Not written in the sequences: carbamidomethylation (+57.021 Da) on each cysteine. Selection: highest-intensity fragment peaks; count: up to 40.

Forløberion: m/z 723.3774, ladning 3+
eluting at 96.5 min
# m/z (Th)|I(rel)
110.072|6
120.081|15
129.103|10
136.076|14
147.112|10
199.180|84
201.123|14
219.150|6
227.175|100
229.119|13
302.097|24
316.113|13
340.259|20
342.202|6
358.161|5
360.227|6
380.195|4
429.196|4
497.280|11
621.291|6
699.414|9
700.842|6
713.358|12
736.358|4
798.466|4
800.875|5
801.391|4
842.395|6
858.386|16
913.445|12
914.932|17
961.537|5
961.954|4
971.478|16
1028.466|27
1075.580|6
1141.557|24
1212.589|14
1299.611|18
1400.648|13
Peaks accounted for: 147.112 = y1, 360.227 = y3, 497.280 = y4, 713.358 = y6, 842.395 = y7, 913.445 = y8, 1028.466 = y9, 1141.557 = y10, 1212.589 = y11, 1299.611 = y12, 1400.648 = y13, 700.842 = y13++, 736.358 = y14++, 800.875 = y15++, 858.386 = y16++, 914.932 = y17++, 971.478 = y18++, 227.175 = b2, 340.259 = b3, 961.954 = b18++, 129.103 = y1-H2O, 199.180 = a2, 201.123 = int(LD-CO), 229.119 = int(LD), 316.113 = int(DEA), 342.202 = int(ILD), 358.161 = int(LDE), 429.196 = int(LDEA), 110.072 = imm H
Best candidate: ILILDEATSALDAESEHNVK
Conf.: firm, 99%
PTMs: none | Chemical formula: C93H154N24O35 | Precursor mass error: +4.4 ppm | Explained intensity: 84% | Bond coverage: 17 of 19 | Residues whose order the peaks leave open: S15-E16

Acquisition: The sample is from Arabidopsis thaliana. Sample conditions: strain: Columbia-0; genotype: wild type. enzyme=trypsin. MS instrument: Q Exactive HF | fragmentation: HCD.